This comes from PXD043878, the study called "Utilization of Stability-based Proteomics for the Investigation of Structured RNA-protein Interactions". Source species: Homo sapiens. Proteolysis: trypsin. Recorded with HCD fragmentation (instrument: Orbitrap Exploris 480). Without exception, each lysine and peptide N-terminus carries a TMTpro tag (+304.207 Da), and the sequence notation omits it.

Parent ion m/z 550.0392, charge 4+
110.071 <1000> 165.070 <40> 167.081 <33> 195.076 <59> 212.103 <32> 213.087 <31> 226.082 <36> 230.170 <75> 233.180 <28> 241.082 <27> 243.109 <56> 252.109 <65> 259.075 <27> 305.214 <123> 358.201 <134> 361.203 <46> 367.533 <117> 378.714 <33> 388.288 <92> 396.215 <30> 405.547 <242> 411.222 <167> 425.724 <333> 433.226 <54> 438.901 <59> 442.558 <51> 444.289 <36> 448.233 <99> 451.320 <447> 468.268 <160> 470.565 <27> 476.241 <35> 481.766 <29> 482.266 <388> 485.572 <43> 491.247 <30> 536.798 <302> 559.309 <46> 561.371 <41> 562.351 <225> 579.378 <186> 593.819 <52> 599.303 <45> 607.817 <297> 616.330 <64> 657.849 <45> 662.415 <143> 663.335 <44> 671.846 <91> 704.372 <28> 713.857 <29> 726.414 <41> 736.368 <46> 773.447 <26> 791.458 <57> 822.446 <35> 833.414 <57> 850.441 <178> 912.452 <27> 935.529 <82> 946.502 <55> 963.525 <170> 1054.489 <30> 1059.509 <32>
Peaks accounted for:
mz,ion
451.32,y1 +K
579.38,y2 +Q
726.41,y3 +M(ox)
361.20,b3^2 +RME
850.44,b4 +E
425.72,b4^2
963.53,b5 +L
482.27,b5^2
367.53,b6^3 +H
607.82,b7^2 +N
405.55,b7^3
671.85,b8^2 +Q
448.23,b8^3
736.37,b9^2 +E
491.25,b9^3
561.37,y2-H2O
562.35,y2-NH3
662.42,y3-CH4SO
791.46,y4-CH4SO
704.37,b3-NH3
833.41,b4-NH3
946.50,b5-NH3
599.30,b7-NH3^2
663.34,b8-NH3^2
822.45,a4
935.53,a5
243.11,internal NQ
252.11,internal HN
110.07,H immonium
305.21,cleaved tag
Ranked matches:
1. RMEELHNQEM(ox)QK | 99%
Modified residues: oxidation on M10
Chemical formula: C79[13C]14H155N23[15N]4O29S2
Theoretical neutral mass: 2196.1277 Da
Mass error: +0.0 ppm
Backbone bonds with an ion: 9 of 11
Protein match: Splicing factor, proline- and glutamine-rich (SFPQ, P23246)
Stretches of unproven order: R1-E3